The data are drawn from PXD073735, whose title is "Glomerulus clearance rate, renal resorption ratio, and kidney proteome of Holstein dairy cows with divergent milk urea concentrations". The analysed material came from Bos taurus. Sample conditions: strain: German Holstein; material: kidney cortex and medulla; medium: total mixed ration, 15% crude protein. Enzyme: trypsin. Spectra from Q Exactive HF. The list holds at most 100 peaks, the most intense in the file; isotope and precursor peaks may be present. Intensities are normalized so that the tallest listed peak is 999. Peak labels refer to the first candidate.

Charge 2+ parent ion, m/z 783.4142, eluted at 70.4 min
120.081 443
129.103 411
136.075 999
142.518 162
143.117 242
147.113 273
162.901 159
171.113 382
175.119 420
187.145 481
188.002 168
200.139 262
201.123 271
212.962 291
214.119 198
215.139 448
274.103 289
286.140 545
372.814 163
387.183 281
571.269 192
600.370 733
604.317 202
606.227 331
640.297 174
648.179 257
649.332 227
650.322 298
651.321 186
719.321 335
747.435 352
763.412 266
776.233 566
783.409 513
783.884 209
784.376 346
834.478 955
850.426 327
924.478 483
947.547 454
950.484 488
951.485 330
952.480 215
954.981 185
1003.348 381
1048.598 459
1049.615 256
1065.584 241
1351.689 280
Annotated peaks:
y(1)+ +K: 147.113
y(6)+: 600.370
y(7)+ +F: 747.435
y(8)+ +S: 834.478
y(9)+ +I: 947.547
y(10)+ +T: 1048.598
y(13)+ +GDM: 1351.689
b(2)+ +IT: 215.139
b(4)+ +GD: 387.183
y(1)-H2O+: 129.103
a(2)+: 187.145
parent++: 783.409
internal-TGD: 274.103
immonium F: 120.081
Proposed peptide: ITGDMTISFPSGVIK
Estimated confidence: 99%
Modifications: none | Share of listed intensity explained: 37% | Bonds covered: 8 of 14 | Observed mass: 1564.814 Da | Order taken from the database: I1-T2, G3-D4, P10-I14